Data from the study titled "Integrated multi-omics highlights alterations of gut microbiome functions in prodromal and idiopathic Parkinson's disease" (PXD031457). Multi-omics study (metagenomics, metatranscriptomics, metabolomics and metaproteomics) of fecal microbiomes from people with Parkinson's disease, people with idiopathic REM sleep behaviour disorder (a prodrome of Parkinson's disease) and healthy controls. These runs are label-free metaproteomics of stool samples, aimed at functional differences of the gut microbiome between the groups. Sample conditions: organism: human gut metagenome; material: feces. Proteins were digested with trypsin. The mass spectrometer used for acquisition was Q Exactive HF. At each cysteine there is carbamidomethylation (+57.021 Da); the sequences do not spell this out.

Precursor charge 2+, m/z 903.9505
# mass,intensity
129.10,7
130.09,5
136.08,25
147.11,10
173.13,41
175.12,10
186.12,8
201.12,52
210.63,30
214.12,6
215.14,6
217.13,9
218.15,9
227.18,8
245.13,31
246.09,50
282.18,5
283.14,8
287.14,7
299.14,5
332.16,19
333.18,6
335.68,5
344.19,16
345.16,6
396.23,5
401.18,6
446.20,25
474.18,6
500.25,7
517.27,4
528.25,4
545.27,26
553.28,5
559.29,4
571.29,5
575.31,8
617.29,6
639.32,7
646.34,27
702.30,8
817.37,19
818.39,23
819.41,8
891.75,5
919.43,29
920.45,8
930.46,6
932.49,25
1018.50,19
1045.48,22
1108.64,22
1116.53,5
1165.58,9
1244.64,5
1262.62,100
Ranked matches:
1. SLMNVPFVTGDAELDAK	99%
Chemical formula: C79H127N19O27S | Calculated monoisotopic mass: 1805.8870 Da | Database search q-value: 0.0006 | Measured neutral mass: 1805.886 Da | Residues whose order the peaks leave open: S1-L2, G10-D11, E13-L14
Fragment assignments: 129.10: y1-H2O; 130.09: y1-NH3; 147.11: y1; 173.13: a2; 186.12: internal-NV-CO; 201.12: b2; 214.12: internal-NV; 217.13: internal-LM-CO; 218.15: y2; 245.13: internal-LM; 246.09: internal-MN; 332.16: b3; 333.18: y3; 344.19: internal-VPF; 345.16: internal-MNV; 401.18: y8-NH3^2; 446.20: b4; 517.27: a5; 528.25: b5-NH3; 545.27: b5; 575.31: y5; 617.29: internal-PFVTGD; 646.34: y6; 818.39: y8; 919.43: y9; 920.45: y9 isotope; 1018.50: y10; 1165.58: y11; 1262.62: y12